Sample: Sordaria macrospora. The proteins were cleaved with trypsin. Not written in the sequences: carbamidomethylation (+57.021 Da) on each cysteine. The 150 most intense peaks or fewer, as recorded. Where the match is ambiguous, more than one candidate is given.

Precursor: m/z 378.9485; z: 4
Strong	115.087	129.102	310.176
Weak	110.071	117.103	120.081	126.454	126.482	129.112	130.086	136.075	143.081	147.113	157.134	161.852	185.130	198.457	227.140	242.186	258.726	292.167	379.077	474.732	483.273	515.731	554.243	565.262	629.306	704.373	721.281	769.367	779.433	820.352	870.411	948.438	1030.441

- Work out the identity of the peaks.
  147.113 y1 +K | 310.176 y2 +Y | 554.243 y4 +ED | 769.367 y6 +SK | 870.411 y7 +T | 1030.441 y8 +C | 515.731 y8^2+ | 565.262 y9^2+ +V | 629.306 y10^2+ +K | 143.081 b2 +AA | 129.102 y1-H2O | 130.086 y1-NH3 | 292.167 y2-H2O | 115.087 a2 | 242.186 internal-LK | 136.075 Imm-Y

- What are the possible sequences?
  AALKVCTSKEDYK, probability 99%

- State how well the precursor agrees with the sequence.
  Compared with the calculated m/z (378.9486), the error amounts to -0.3 ppm.